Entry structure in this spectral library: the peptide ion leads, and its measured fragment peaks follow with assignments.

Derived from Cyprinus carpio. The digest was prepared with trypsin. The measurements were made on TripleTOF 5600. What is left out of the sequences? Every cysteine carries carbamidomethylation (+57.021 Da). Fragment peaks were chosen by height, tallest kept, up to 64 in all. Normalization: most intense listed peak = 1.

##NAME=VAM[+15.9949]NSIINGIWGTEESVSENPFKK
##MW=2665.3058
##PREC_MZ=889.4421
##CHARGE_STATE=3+
Product m/z|abundance|ion
129.10|0.229|
130.10|0.165|
159.09|0.168|
219.08|0.161|internal AM[+15.9949]
228.13|0.165|internal IN
241.08|0.187|
254.16|0.157|
276.10|0.343|
285.16|0.398|
318.15|0.229|b(3)
345.15|0.250|internal WGT
353.21|0.206|
361.20|0.135|
373.23|0.260|
398.23|0.161|
399.16|0.197|
415.16|0.165|b(4)-NH3
444.19|0.133|
452.23|0.165|
470.21|0.167|
472.25|0.161|
484.18|0.133|
511.28|0.131|
519.25|0.235|
519.33|0.599|y(4)
587.28|0.265|
629.31|0.131|
633.37|0.298|y(5)
659.37|0.161|
673.33|0.133|
728.38|0.161|b(7)-NH3
784.41|0.133|
793.39|0.492|
810.39|0.195|y(14)-H2O++
819.39|0.330|y(14)++
849.45|0.498|y(7)
857.39|0.133|
904.45|0.194|y(16)++
916.46|0.235|b(9)
948.51|0.362|y(8)
961.48|0.262|y(17)++
1029.53|0.133|b(10)
1035.54|0.602|y(9)
1040.54|0.428|
1041.52|0.262|
1126.59|0.228|
1127.55|0.398|
1128.54|0.207|
1164.60|0.534|y(10)
1175.09|0.294|y(21)++
1224.56|0.194|
1240.61|0.194|
1242.65|0.153|
1293.65|0.365|y(11)
1323.70|0.197|
1324.64|0.194|
1325.65|0.532|
1387.60|0.131|
1394.67|0.203|y(12)
1451.69|0.701|y(13)
1559.73|0.301|
1619.80|0.165|y(14)-H2O
1637.78|1.000|y(14)
2034.02|0.272|
Probability correct: 99%

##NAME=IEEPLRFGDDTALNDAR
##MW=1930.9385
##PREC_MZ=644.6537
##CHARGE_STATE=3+
Product m/z|abundance|ion
110.07|0.121|
120.08|0.094|imm F
129.10|0.279|
175.12|0.091|y(1)
189.09|0.094|
215.14|0.567|a(2)
216.10|0.094|
227.11|0.091|
240.14|0.091|
243.13|0.472|b(2)
246.15|0.748|y(2)
246.19|0.096|
256.15|0.158|
343.17|0.121|
409.24|0.124|
441.24|0.151|
458.20|0.121|y(4)-NH3
464.20|0.124|
466.26|0.094|
475.22|0.281|y(4)
479.28|0.094|
487.73|0.094|
545.31|0.121|
551.25|0.091|
588.30|0.155|y(5)
608.33|0.091|
639.66|0.124|
660.35|0.187|
664.34|0.091|
687.34|0.123|
760.40|0.214|y(7)
761.39|0.260|
772.87|0.155|
780.89|0.188|y(14)++
836.92|0.183|y(15)-NH3++
845.90|0.249|
846.42|0.506|
875.41|0.155|y(8)
881.49|0.215|
901.94|0.094|
932.42|0.094|
944.44|0.091|
959.48|0.212|
984.55|0.091|
990.51|0.130|
994.57|0.091|
1014.49|0.091|
1041.49|0.121|
1060.48|0.094|
1072.57|0.121|
1143.62|0.061|
1153.63|0.064|
1194.54|0.155|y(11)
1195.52|0.188|
1199.61|0.061|
1216.57|0.062|
1244.62|0.061|
1315.62|0.087|
1317.69|0.091|
1427.59|0.064|
1445.65|0.091|
1448.67|0.091|
1561.78|1.000|
1819.87|0.333|
Probability correct: 99%

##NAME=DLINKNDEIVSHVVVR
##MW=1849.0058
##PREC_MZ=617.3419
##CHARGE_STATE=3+
Product m/z|abundance|ion
110.07|0.229|imm H
120.08|0.183|
129.10|0.280|
136.08|0.137|
147.11|0.142|
159.08|0.331|
175.12|0.473|y(1)
187.07|0.229|
187.14|0.137|
201.12|0.493|a(2)
209.09|0.234|
230.08|0.188|
230.12|0.229|
231.11|0.183|
244.09|0.183|
257.16|0.142|y(2)-NH3
268.12|0.183|
305.70|0.142|
327.13|0.328|
345.14|0.328|
373.25|0.183|y(3)
398.17|0.217|
427.15|0.142|
470.17|0.183|
472.18|0.183|
472.33|0.326|y(4)
473.31|0.142|
501.32|0.183|
503.95|0.188|
557.27|0.142|
609.39|0.234|y(5)
610.38|0.468|
689.38|0.695|y(12)-NH3++
696.41|0.873|y(6)
698.41|0.278|
755.42|0.229|
776.41|0.906|
777.41|0.982|
795.49|0.841|y(7)
797.44|0.142|
889.48|0.285|
890.50|1.000|
908.57|0.183|y(8)
923.50|0.140|
926.45|0.188|
935.45|0.142|
942.46|0.293|b(8)
991.52|0.137|
998.52|0.137|
1007.48|0.137|
1038.66|0.092|
1048.57|0.138|
1056.49|0.092|
1056.55|0.183|
1097.59|0.092|
1129.60|0.137|
1153.64|0.153|
1170.62|0.092|
1193.68|0.096|
1266.68|0.340|y(11)
1278.66|0.092|
1494.84|0.092|
1627.77|0.046|
1749.91|0.049|
Probability correct: 99%